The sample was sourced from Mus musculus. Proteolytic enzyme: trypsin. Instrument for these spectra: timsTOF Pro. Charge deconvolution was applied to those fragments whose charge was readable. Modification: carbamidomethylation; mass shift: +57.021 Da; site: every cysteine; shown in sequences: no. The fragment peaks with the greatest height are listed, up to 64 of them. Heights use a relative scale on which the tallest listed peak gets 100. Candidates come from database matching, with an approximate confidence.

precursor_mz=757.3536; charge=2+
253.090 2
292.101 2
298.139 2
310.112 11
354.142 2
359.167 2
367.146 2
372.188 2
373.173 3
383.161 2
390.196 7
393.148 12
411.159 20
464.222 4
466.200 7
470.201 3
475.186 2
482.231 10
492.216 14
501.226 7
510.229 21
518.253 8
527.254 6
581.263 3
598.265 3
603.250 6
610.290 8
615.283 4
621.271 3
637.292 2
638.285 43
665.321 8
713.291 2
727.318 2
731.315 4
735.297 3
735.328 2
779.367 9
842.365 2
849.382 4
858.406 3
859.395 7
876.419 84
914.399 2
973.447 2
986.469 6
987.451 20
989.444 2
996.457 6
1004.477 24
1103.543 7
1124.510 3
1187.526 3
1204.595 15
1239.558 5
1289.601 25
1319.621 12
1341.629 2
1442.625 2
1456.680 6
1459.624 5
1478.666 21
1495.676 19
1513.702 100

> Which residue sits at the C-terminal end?
Lysine, written K.

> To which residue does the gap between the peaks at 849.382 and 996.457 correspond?
Difference 147.075, in line with phenylalanine (F) (residue mass 147.068).

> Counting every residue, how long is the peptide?
Its length is 13 residues.

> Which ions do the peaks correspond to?
390.196 -> y3 +QDK; 518.253 -> y4 +Q; 665.321 -> y5 +F; 779.367 -> y6 +N; 876.419 -> y7 +P; 1004.477 -> y8 +Q; 1103.543 -> y9 +V; 1204.595 -> y10 +T; 1319.621 -> y11 +D; 1456.680 -> y12 +H; 310.112 -> b3 +GHD; 411.159 -> b4 +T; 510.229 -> b5 +V; 638.285 -> b6 +Q; 735.328 -> b7 +P; 849.382 -> b8 +N; 996.457 -> b9 +F; 1124.510 -> b10 +Q; 372.188 -> y3-18; 373.173 -> y3-17; 501.226 -> y4-17; 858.406 -> y7-18; 859.395 -> y7-17; 986.469 -> y8-18; 987.451 -> y8-17; 292.101 -> b3-18; 393.148 -> b4-18; 492.216 -> b5-18; 621.271 -> b6-17; 359.167 -> b7-18^2+; 482.231 -> a5; 610.290 -> a6; 1513.702 -> p; 253.090 -> internal HD; 354.142 -> internal HDT; 615.283 -> internal PNFQQ

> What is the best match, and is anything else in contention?
GHDTVQPNFQQDK (confidence 99%)

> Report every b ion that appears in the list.
b3, b4, b5, b6, b7, b8, b9 and b10.

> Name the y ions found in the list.
y3, y4, y5, y6, y7, y8, y9, y10, y11 and y12.

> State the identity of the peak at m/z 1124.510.
Assignment for m/z 1124.510: b10, i.e. the first 10 residues (GHDTVQPNFQ), charge 1+.

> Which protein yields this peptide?
Prostaglandin-H2 D-isomerase (Ptgds, O09114), residues 26 to 38.